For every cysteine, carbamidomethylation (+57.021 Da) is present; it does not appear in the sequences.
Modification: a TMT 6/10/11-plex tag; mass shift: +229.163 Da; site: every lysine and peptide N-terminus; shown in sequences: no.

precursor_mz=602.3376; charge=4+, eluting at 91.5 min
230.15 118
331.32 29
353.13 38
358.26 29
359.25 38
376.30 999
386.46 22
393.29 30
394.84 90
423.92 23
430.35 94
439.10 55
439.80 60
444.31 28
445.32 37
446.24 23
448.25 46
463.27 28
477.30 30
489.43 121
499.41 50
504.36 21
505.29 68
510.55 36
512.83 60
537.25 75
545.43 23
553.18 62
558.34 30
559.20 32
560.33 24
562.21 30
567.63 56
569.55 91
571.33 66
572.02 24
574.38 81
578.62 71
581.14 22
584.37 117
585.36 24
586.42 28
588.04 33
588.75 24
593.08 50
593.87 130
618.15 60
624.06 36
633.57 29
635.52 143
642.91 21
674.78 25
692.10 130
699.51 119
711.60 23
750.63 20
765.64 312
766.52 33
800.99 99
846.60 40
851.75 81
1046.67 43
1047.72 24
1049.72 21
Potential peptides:
1. HLGPATAFLQRPYFDSK, firm
PTMs: only the fixed ones; Formula: C107[13C]8H174N26[15N]2O28; Monoisotopic mass: 2405.3261 Da; Intensity explained: 50%; Bonds covered: 10 of 16; Protein match: Protocadherin Fat 1 (FAT1, Q14517)
Fragment assignments:
- y1, 376.30
- y2, 463.27
- y8^2, 635.52
- y9^2, 692.10
- y10^2, 765.64
- y11^2, 800.99
- y12^2, 851.75
- b3, 537.25
- b8^2, 512.83
- b9^2, 569.55
- b10^2, 633.57
- b11^2, 711.60
- b6-H2O^2, 394.84
- b7-H2O^2, 430.35

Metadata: Species of origin: Homo sapiens. Sample conditions: fraction: 5. Protease used: trypsin. Recorded with CID fragmentation (instrument: Orbitrap Fusion Lumos). Expect fragment mass errors of up to 0.5 m/z.